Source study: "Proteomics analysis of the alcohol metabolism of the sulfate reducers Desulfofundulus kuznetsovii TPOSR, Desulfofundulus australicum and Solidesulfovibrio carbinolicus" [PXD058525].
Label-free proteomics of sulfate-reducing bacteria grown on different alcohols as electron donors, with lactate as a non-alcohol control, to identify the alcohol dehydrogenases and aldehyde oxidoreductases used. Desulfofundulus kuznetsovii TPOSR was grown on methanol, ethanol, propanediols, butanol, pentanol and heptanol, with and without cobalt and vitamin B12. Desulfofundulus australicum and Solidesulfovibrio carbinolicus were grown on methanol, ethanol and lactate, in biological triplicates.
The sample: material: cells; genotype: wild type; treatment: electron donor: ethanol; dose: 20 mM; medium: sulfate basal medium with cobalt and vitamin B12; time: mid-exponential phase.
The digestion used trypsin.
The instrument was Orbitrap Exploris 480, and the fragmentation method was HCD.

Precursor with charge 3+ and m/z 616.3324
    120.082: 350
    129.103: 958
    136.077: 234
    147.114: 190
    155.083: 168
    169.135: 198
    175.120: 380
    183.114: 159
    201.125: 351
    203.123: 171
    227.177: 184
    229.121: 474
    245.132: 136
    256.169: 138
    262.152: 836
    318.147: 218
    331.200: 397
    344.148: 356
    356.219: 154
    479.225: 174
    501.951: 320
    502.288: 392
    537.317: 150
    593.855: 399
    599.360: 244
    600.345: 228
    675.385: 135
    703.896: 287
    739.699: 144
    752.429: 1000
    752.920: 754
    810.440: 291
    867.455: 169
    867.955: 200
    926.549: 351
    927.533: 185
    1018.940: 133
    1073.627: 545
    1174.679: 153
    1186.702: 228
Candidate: LDDPGYLFGTRPLAPSK
Chance of being right: 99%
Theoretical neutral mass: 1845.9625 Da; Protein match: 3D domain-containing protein (C3Y92_13685, A0A4P6HMF0); Location: 52-68
What each peak is:
m/z 147.114: y1+
m/z 331.200: y3+
m/z 926.549: y9+
m/z 1073.627: y10+
m/z 537.317: y10++
m/z 1186.702: y11+
m/z 593.855: y11++
m/z 675.385: y12++
m/z 703.896: y13++
m/z 752.429: y14++
m/z 501.951: y14+++
m/z 867.455: y16++
m/z 229.121: b2+
m/z 344.148: b3+
m/z 129.103: y1-H2O+
m/z 201.125: a2+
m/z 155.083: int(PG)
m/z 318.147: int(PGY)
m/z 120.082: imm(F)
m/z 136.077: imm(Y)
m/z 502.288: y14+++ isotope
m/z 867.955: y16++ isotope